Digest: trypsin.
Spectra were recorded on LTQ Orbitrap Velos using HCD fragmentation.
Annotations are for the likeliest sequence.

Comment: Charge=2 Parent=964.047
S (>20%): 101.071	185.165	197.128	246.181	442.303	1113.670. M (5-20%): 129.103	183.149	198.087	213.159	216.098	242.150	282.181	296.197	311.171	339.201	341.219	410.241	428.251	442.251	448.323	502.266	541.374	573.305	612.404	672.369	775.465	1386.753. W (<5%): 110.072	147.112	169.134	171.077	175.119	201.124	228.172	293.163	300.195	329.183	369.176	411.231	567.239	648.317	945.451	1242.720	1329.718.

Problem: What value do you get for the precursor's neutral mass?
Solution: Mass (neutral) 1926.079 Da, computed as (m/z − 1.00728) × 2.

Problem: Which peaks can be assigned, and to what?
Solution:
  101.071 immonium Q
  129.103 y1-H2O
  147.112 y1
  169.134 int VP-CO
  185.165 a2
  197.128 int VP
  198.087 int QS-H2O
  201.124 int SL
  213.159 b2
  216.098 int QS
  228.172 y2-H2O
  242.150 int LQ
  246.181 y2
  296.197 int VPV
  311.171 int LQS-H2O
  329.183 int LQS
  339.201 int PIQ
  341.219 b3
  410.241 b4-H2O
  411.231 b4-NH3
  428.251 b4
  442.303 y4
  502.266 int PIQY
  541.374 y5
  573.305 int PIQYA
  612.404 y6
  672.369 int PIQYAV
  775.465 y7
  1113.670 y10
  1242.720 y11
  1329.718 y12
  1386.753 b13

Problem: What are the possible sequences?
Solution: VLQSLGSEPIQYAVPVVK
Confidence in the match: 0.99
Alternative assignments: none

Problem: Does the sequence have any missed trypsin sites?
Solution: No site was missed.

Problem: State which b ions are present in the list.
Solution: b2, b3, b4 and b13.

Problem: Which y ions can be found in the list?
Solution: y1, y2, y4, y5, y6, y7, y10, y11 and y12.

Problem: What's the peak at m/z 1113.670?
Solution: For m/z 1113.670, the assignment is y10: the last 10 residues (PIQYAVPVVK), charge 1+.